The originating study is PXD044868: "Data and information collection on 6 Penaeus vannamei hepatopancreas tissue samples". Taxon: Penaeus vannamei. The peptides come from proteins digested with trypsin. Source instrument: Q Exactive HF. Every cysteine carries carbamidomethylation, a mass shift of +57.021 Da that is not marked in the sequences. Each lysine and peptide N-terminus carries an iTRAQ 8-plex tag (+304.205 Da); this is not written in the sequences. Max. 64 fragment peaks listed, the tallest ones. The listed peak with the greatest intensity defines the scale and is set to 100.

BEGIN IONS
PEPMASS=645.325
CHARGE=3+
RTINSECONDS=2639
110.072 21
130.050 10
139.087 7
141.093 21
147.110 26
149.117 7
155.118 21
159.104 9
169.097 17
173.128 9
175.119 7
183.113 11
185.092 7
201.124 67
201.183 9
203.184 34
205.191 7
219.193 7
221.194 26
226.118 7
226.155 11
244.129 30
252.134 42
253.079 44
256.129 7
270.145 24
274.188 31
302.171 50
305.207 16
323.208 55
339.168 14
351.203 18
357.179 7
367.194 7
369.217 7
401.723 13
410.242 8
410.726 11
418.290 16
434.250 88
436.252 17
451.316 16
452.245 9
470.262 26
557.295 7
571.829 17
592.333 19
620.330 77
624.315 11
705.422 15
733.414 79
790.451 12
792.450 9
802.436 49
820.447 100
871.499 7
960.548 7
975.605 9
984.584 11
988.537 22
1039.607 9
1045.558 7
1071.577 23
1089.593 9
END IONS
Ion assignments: none made
Sequence: unidentified
Observed mass: 1932.953 Da